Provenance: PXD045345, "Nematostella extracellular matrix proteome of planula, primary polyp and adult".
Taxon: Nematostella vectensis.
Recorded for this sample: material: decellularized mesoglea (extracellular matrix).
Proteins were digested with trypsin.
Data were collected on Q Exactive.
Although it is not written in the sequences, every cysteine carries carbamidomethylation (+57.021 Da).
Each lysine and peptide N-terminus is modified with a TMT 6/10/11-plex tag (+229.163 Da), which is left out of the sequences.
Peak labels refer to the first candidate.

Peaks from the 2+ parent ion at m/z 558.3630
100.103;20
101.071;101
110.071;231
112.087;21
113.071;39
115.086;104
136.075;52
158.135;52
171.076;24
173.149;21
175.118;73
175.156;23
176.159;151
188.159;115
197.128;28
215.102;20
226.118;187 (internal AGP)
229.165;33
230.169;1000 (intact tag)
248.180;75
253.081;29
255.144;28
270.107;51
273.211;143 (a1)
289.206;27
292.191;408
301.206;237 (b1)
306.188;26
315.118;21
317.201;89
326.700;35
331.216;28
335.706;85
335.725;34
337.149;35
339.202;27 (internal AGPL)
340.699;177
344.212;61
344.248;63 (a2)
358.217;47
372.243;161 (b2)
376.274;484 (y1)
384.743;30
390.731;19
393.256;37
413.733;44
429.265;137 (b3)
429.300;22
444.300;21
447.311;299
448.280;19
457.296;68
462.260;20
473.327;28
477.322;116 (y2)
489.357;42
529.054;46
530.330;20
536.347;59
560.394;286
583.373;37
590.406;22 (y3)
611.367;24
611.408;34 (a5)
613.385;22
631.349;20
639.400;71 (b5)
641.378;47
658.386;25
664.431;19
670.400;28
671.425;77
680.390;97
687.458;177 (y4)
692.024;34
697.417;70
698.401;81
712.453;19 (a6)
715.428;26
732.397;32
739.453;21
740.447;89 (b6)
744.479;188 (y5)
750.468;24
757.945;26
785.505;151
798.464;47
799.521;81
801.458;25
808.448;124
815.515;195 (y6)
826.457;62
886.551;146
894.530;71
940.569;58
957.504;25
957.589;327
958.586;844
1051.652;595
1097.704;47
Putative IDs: {"AAGPLTK": "secure, 99%"}
PTMs: only the fixed ones; Elemental formula: C45[13C]8H92N10[15N]2O13; Error: -0.1 ppm; Share of listed intensity explained: 33%; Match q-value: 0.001; Species: Nematostella vectensis; Precursor neutral mass: 1114.711 Da; Order not shown by the fragments: none